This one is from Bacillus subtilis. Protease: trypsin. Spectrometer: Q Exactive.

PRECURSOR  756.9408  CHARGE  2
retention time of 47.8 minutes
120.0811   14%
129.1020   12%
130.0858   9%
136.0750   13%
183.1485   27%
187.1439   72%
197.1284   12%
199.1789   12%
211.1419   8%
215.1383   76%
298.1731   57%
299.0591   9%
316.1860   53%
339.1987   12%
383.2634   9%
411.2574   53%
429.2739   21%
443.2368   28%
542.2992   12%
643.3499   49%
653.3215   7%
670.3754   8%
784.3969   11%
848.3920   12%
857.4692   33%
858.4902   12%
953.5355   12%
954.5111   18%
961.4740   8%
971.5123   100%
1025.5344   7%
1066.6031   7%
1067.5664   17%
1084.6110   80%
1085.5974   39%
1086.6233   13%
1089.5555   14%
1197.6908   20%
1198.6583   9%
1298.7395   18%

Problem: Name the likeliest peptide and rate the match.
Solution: TLTIINTITVGGGPR 0.99

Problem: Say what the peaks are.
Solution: 187.1439 a2, 197.1284 b2-H2O, 215.1383 b2, 298.1731 b3-H2O, 316.1860 b3, 411.2574 b4-H2O, 429.2739 b4, 443.2368 y5, 542.2992 y6, 643.3499 y7, 857.4692 y9, 954.5111 y10-NH3, 971.5123 y10, 1066.6031 y11-H2O, 1067.5664 y11-NH3, 1084.6110 y11, 1197.6908 y12, 1298.7395 y13

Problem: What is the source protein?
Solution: Uncharacterized protein YwhL (ywhL, P71004), residues 225 to 239.

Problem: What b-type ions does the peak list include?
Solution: b2, b3 and b4.

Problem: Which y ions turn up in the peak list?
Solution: y5, y6, y7, y9, y10, y11, y12 and y13.